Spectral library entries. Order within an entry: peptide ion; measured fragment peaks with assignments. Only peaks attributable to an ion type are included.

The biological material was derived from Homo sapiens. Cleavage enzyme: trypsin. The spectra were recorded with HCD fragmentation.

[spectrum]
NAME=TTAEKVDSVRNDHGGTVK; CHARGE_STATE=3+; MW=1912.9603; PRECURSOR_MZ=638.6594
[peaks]
129.102 | 35.2% [y1-H2O]
130.086 | 39.5% [y1-NH3]
147.113 | 11.4% [y1]
175.107 | 43.7% [a2]
185.091 | 32.5% [b2-H2O]
203.102 | 40.6% [b2]
246.181 | 11.1% [y2]
256.129 | 21.8% [b3-H2O]
403.178 | 9.3% [b4]
544.289 | 8.1% [b10^2]
571.295 | 52.4% [y16^3]
585.301 | 27.4% [y11^2]
598.334 | 40.9% [y6]
604.978 | 34.5% [y17^3]
605.308 | 43.7% [y17^3 13C]
632.657 | 52.9% [parent-H2O^3]
632.990 | 71.6% [parent-NH3^3]
642.817 | 10.7% [y12^2]
658.826 | 8.4% [b12^2]
659.325 | 11.8% [b12^2 13C]
692.354 | 44.2% [y13^2]
745.372 | 10.7% [b7]
756.395 | 50.1% [y14^2]
756.900 | 51.3% [y14^2 13C]
820.915 | 33.8% [y15^2]
821.423 | 40.0% [y15^2 13C]
825.882 | 9.1% [b16-H2O^2]
847.927 | 7.1% [y16-NH3^2]
848.434 | 9.6% [y16-NH3^2 13C]
856.438 | 100.0% [y16^2]
ID confidence: near certain, 99%

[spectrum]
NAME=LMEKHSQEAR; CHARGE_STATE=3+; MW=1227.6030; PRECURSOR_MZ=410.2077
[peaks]
101.071 | 6.8% [imm(Q)]
104.053 | 26.8% [imm(M)]
110.072 | 73.0% [imm(H)]
112.087 | 7.6% [imm(R-NH3)]
175.119 | 28.3% [y1]
217.137 | 62.3% [a2]
225.098 | 8.0% [internal HS]
246.156 | 53.0% [y2]
355.170 | 12.9% [b6-NH3^2]
364.177 | 94.2% [y6^2]
372.514 | 6.6% [y9^3]
419.215 | 8.0% [y7-H2O^2]
428.223 | 28.5% [y7^2]
483.740 | 31.5% [y8-H2O^2]
492.745 | 21.4% [y8^2]
503.250 | 7.9% [y4]
549.265 | 8.2% [y9-H2O^2]
558.266 | 74.4% [y9^2]
590.288 | 100.0% [y5]
709.339 | 8.9% [b6-NH3]
727.344 | 75.1% [y6]
855.436 | 11.4% [y7]
ID confidence: near certain, 99%

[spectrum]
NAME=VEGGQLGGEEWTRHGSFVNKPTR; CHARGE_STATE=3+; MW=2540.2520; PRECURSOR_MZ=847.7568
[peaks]
175.119 | 3.6% [y1]
201.123 | 23.7% [a2]
229.118 | 23.5% [b2]
243.108 | 12.6% [internal GGQ]
286.140 | 3.3% [b3]
372.151 | 5.8% [internal EGGQ]
373.217 | 2.1% [y3]
471.219 | 6.6% [b5]
556.311 | 5.9% [a6]
584.305 | 5.6% [b6]
641.317 | 2.0% [b7]
649.858 | 2.2% [y11^2]
700.380 | 6.6% [y12^2]
714.419 | 2.4% [y6]
768.862 | 2.4% [b14^2]
771.715 | 20.3% [y21^3]
793.417 | 6.1% [y13^2]
814.733 | 12.6% [y22^3]
841.755 | 5.4% [parent-H2O^3]
842.085 | 15.7% [parent-NH3^3]
857.937 | 10.6% [y14^2]
861.495 | 2.4% [y7]
922.470 | 2.1% [y15^2]
922.964 | 2.8% [y15^2 13C]
950.970 | 14.5% [y16^2]
970.487 | 3.3% [y17-H2O^2]
970.971 | 7.2% [y17-NH3^2]
979.483 | 100.0% [y17^2]
1005.551 | 5.6% [y9]
1027.030 | 4.8% [y18-H2O^2]
1036.028 | 50.3% [y18^2]
1091.548 | 3.4% [y19-NH3^2]
1100.055 | 8.1% [y19^2]
1128.563 | 10.0% [y20^2]
1142.596 | 5.6% [y10]
1148.558 | 4.8% [y21-NH3^2]
1157.076 | 53.4% [y21^2]
1221.597 | 7.5% [y22^2]
ID confidence: near certain, 99%